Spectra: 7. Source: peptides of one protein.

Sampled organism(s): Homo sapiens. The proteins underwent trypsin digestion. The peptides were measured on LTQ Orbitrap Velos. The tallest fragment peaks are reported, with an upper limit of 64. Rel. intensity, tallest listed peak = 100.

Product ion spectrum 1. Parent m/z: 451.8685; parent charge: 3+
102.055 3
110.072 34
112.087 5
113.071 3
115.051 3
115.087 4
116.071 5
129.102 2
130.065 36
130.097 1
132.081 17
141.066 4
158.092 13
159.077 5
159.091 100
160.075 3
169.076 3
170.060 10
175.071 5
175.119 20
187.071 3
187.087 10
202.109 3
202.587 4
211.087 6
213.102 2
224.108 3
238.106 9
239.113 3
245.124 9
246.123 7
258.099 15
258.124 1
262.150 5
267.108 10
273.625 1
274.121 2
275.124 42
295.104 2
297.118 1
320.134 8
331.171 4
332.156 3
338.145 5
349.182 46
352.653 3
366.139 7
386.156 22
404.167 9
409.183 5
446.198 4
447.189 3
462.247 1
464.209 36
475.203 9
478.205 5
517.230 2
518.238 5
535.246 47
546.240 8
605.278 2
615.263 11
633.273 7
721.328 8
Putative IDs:
* HHEAASWADSSR (99%)
Ion assignments: imm E 102.055; imm H 110.072; imm R-17 112.087; int. AS-18 141.066; y1-17 158.092; int. AS 159.077; imm W 159.091; int. SS 175.071; y1 175.119; int. AD 187.071; b3^2+ 202.587; b4^2+ 238.106; int. HE-28 239.113; y2-17 245.124; int. WA 258.124; y2 262.150; int. HE 267.108; b5^2+ 273.625; b2 275.124; int. HEA-18 320.134; y3-18 331.171; y3-17 332.156; int. HEA 338.145; y3 349.182; y6-17^2+ 352.653; b3-18 386.156; b3 404.167; int. HEAA 409.183; precursor-17^3+ 446.198; y4 464.209; b4 475.203; y5-18 517.230; y5 535.246; b5 546.240; a6 605.278; b6-18 615.263; b6 633.273; y6 721.328

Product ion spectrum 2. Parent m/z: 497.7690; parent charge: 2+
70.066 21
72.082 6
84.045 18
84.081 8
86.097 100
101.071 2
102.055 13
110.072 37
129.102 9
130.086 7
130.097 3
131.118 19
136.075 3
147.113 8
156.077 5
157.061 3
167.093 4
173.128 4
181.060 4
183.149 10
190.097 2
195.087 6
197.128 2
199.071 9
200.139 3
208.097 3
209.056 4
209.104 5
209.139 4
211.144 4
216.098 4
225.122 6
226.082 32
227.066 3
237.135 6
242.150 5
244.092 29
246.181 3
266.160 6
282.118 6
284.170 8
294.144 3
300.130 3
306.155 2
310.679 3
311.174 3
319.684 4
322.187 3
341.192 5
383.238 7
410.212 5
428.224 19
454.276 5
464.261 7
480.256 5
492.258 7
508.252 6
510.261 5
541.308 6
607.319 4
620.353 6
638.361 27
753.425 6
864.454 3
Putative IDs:
* ENLPISGHK (99%)
Ion assignments: imm P 70.066; imm E-18 84.045; imm K-17 84.081; imm L/I 86.097; a1 102.055; imm H 110.072; y1-18 129.102; y1-17 130.086; y1 147.113; int. GH-28 167.093; int. LP-28 183.149; int. GH 195.087; int. LP 211.144; a2 216.098; b2-18 226.082; b2-17 227.066; b2 244.092; y2-18 266.160; int. SGH 282.118; y2 284.170; y6-18^2+ 310.679; y6-17^2+ 311.174; y6^2+ 319.684; y3 341.192; y4-18 410.212; y4 428.224; int. PISGH 492.258; y5 541.308; y6-18 620.353; y6 638.361

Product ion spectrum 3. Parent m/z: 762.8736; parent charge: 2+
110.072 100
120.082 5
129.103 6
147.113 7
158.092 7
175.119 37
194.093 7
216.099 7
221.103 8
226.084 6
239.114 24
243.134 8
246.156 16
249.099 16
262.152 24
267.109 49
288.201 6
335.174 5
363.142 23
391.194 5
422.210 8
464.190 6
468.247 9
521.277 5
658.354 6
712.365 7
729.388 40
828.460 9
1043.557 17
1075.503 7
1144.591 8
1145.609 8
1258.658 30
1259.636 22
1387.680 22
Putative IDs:
* HENTSQVPLQESR (99%)
Ion assignments: imm H 110.072; y1-17 158.092; y1 175.119; int. NT 216.099; a2 239.114; b2-18 249.099; y2 262.152; b2 267.109; b3-18 363.142; y3 391.194; b4-18 464.190; int. PLQE 468.247; y6-17 712.365; y6 729.388; y7 828.460; y9 1043.557; y10 1144.591; y11 1258.658; y12 1387.680

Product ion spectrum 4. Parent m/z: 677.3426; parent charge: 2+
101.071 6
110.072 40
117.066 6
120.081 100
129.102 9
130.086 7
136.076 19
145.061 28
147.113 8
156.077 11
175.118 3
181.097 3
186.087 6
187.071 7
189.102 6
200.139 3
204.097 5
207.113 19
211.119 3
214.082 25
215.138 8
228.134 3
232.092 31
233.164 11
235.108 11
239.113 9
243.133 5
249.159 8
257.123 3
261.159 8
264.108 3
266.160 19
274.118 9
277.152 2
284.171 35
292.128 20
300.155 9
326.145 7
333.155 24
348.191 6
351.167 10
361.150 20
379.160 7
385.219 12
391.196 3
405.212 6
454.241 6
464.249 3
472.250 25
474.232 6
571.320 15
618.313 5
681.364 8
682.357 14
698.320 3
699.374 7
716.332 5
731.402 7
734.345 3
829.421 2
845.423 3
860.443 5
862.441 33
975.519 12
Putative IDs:
* SGSFLYQVSTHK (99%)
Ion assignments: imm Q 101.071; imm H 110.072; a2 117.066; imm F 120.081; y1-18 129.102; y1-17 130.086; imm Y 136.076; b2 145.061; y1 147.113; int. QV-28 200.139; a3 204.097; int. SF-28 207.113; int. TH-28 211.119; b3-18 214.082; int. QV 228.134; b3 232.092; int. FL-28 233.164; int. SF 235.108; int. TH 239.113; int. LY-28 249.159; int. FL 261.159; y2-18 266.160; int. LY 277.152; y2 284.171; int. YQ 292.128; int. STH 326.145; int. SFL 348.191; a4 351.167; b4-18 361.150; b4 379.160; y3 385.219; int. YQV 391.196; int. LYQ 405.212; y4-18 454.241; y4 472.250; b5-18 474.232; y5 571.320; y6-18 681.364; y6-17 682.357; y6 699.374; y7 862.441; y8 975.519

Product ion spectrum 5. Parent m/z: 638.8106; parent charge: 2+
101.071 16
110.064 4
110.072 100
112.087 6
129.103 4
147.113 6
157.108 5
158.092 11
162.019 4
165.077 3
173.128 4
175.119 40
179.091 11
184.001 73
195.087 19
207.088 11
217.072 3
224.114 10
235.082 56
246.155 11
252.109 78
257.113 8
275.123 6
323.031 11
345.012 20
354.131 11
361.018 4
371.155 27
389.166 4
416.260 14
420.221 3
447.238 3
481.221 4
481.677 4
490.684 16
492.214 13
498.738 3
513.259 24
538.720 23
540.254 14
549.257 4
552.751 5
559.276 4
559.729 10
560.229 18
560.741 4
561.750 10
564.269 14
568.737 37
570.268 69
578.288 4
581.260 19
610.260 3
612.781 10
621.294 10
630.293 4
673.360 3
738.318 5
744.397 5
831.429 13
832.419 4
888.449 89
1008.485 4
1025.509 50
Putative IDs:
* NHHGSAQEQLR (99%)
Ion assignments: imm Q 101.071; imm H 110.072; imm R-17 112.087; y1-18 157.108; y1-17 158.092; y1 175.119; int. HG 195.087; a2 224.114; b2-17 235.082; b2 252.109; int. HH 275.123; b3-18 371.155; b3 389.166; y3 416.260; y9^2+ 513.259; precursor-17^2+ 630.293; y5 673.360; y6 744.397; y7 831.429; y8 888.449; y9-17 1008.485; y9 1025.509

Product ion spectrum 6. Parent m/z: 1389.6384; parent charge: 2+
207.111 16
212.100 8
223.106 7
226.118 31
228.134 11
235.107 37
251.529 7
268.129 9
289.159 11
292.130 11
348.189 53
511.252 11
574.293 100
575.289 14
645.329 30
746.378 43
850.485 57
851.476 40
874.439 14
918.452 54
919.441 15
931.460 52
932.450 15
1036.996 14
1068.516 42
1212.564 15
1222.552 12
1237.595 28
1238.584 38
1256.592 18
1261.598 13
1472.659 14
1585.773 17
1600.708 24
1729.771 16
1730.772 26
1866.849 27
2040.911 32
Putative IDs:
* SFLYQVSSHEQSESTHGQTAPSTGGR (99%)
Ion assignments: a2 207.111; int. QV 228.134; b2 235.107; y3 289.159; int. YQ 292.130; b3 348.189; b4 511.252; y6 574.293; y7 645.329; y8 746.378; y9 874.439; y10 931.460; y11 1068.516; y13-18 1238.584; y13 1256.592; y15 1472.659; y16 1600.708; y17 1729.771; y17 iso1 1730.772; y18 1866.849; y20 2040.911

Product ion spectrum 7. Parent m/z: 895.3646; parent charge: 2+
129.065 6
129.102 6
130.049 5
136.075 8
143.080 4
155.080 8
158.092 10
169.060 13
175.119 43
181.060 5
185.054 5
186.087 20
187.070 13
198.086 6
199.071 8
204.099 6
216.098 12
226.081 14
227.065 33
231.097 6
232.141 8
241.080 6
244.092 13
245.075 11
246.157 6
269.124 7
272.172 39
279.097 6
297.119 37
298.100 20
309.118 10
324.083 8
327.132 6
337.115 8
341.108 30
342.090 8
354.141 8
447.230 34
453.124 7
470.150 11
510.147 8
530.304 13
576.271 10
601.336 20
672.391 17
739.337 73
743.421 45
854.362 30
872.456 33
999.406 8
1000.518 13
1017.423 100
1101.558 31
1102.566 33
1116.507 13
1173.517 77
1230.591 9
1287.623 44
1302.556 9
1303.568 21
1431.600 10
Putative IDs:
* EDNEEGVYDYENTGR (99%)
Ion assignments: imm Y 136.075; y1-17 158.092; int. EG-18 169.060; y1 175.119; int. EG 187.070; int. NT-18 198.086; int. NT 216.098; int. NE-18 226.081; b2-18 227.065; y2 232.141; int. NE 244.092; b2 245.075; int. YD 279.097; b3-18 341.108; b3-17 342.090; y4 447.230; b4-18 470.150; y5 576.271; y6 739.337; y7 854.362; y8-18 999.406; y8 1017.423; y10 1173.517; y11 1302.556; y12 1431.600

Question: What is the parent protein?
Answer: Filaggrin (FLG, P20930).